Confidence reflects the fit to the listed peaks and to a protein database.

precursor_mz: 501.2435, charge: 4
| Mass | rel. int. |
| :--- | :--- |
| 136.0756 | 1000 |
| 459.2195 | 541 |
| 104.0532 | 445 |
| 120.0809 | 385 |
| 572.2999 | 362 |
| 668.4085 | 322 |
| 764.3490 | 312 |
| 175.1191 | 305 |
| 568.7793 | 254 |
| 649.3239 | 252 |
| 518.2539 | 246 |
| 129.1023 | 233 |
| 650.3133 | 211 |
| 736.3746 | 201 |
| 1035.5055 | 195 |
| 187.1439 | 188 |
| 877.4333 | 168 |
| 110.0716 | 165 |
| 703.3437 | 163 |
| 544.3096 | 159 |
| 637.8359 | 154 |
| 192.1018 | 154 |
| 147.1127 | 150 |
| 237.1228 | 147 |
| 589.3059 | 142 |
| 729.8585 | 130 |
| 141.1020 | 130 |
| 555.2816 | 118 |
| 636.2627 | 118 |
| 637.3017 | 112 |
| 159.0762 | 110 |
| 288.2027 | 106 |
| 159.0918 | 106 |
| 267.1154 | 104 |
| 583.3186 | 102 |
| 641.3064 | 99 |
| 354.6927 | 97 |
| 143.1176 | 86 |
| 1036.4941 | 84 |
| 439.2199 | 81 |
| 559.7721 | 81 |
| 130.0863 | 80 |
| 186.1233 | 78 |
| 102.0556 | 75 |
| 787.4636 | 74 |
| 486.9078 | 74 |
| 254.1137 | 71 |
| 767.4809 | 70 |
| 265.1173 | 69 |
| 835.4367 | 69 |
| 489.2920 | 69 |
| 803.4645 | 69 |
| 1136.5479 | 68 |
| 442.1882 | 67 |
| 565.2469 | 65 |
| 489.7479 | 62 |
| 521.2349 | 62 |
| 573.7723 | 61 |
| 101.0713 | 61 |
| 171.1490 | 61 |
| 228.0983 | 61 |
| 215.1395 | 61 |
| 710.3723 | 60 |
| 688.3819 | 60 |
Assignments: 147.1127 is y1 +K, 489.2920 is y3 +WR, 649.3239 is y4 +C(cam), 764.3490 is y5 +D, 877.4333 is y6 +L, 439.2199 is y6^2, 489.7479 is y7^2 +T, 1035.5055 is y8 +G, 518.2539 is y8^2, 1136.5479 is y9 +T, 568.7793 is y9^2, 650.3133 is y10^2 +Y, 186.1233 is b1 +(cam)-K, 459.2195 is b4 +GTD, 572.2999 is b5 +I, 703.3437 is b6 +M, 129.1023 is y1-H2O, 130.0863 is y1-NH3, 559.7721 is y9-H2O^2, 641.3064 is y10-H2O^2, 442.1882 is b4-NH3, 555.2816 is b5-NH3, 544.3096 is a5, 159.0762 is int GT, 187.1439 is int TL-CO, 215.1395 is int TL, 237.1228 is int YT-CO, 265.1173 is int YT, 104.0532 is immonium M, 136.0756 is immonium Y, 159.0918 is immonium W
Top hit: (cam)-KGTDIMYTGTLDC(cam)WRK
Confidence: very weak
Runners-up: K(cam)GTDIMYTGTLDC(cam)WRK (very weak); KGTD(cam)IMYTGTLDC(cam)WRK (very weak)
These differ only in where the modification sits.

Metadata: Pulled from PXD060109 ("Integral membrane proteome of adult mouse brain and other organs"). The analysed material came from Mus musculus. Sample details: genotype: wild type; material: kidney; extract: integral membrane fraction (carbonate-extracted); time: adult. The peptides come from proteins digested with trypsin.